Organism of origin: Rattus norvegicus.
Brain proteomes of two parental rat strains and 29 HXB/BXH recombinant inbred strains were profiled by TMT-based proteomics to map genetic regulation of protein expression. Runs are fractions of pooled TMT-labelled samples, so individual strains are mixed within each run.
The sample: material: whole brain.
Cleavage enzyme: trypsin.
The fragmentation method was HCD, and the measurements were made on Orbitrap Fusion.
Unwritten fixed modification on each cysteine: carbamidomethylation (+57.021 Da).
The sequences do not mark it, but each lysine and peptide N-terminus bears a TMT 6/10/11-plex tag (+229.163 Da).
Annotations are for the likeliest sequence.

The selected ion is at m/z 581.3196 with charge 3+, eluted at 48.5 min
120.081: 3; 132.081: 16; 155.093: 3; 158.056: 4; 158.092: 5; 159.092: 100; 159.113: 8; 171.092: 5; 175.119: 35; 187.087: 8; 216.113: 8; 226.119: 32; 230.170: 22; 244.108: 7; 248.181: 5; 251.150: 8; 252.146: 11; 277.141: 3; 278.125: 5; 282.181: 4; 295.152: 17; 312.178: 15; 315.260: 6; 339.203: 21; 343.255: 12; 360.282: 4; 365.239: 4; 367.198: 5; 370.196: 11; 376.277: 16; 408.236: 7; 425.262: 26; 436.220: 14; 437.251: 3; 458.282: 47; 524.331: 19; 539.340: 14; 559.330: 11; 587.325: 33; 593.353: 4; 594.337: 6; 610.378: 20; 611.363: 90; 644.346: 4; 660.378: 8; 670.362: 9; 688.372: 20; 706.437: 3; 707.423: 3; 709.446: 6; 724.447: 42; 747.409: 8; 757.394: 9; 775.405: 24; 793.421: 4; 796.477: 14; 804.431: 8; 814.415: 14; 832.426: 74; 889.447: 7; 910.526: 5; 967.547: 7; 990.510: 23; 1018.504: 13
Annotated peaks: 175.12 (y1 +R), 312.18 (y2 +H), 425.26 (y3 +L), 524.33 (y4 +V), 611.36 (y5 +S), 724.45 (y6 +L), 910.53 (y7 +W), 967.55 (y8 +G), 343.26 (b1 +L), 458.28 (b2 +D), 587.33 (b3 +E), 688.37 (b4 +T), 775.41 (b5 +S), 832.43 (b6 +G), 1018.50 (b7 +W), 158.09 (y1-NH3), 295.15 (y2-NH3), 408.24 (y3-NH3), 593.35 (y5-H2O), 594.34 (y5-NH3), 706.44 (y6-H2O), 707.42 (y6-NH3), 670.36 (b4-H2O), 757.39 (b5-H2O), 814.42 (b6-H2O), 315.26 (a1), 559.33 (a3), 660.38 (a4), 747.41 (a5), 804.43 (a6), 990.51 (a7), 216.11 (internal GW-CO), 244.11 (internal GW), 251.15 (internal LH), 437.25 (internal SVLH), 159.09 (immonium W), 230.17 (cleaved tag)
Putative peptide: LDETSGWLSVLHR
ID confidence: very strong
Modified residues: only the fixed ones
Mass error: +0.5 ppm
Matched intensity: 75%
Cleavages seen: 12 of 12
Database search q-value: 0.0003
Source protein: Protocadherin 7 (Pcdh7, A0A8I6AB03)
Position in protein: 360-372
Protein's organism: Rattus norvegicus
Neutral mass: 1740.937 Da